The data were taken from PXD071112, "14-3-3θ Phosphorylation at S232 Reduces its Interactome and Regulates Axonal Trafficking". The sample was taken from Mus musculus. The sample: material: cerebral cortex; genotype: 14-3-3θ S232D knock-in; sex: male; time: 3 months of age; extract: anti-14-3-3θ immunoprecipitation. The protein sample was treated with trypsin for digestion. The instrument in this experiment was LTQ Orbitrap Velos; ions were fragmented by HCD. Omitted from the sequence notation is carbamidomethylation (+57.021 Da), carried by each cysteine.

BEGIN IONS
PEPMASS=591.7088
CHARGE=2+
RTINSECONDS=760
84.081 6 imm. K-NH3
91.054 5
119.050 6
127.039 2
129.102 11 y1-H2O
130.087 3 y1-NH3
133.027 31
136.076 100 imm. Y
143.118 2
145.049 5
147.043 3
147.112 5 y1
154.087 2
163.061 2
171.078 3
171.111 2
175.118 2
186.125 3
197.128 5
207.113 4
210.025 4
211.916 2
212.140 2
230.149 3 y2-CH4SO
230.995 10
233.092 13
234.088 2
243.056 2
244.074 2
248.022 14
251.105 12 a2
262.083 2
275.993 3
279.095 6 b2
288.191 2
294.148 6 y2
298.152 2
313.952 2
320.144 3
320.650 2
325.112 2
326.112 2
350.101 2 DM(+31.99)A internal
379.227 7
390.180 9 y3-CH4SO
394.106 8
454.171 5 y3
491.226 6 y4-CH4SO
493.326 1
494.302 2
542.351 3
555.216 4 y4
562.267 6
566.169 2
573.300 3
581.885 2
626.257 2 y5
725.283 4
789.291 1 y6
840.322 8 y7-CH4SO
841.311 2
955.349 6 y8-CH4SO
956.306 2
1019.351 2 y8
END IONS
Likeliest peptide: YDDM(+31.99)ATCM(+15.99)K, probability 75%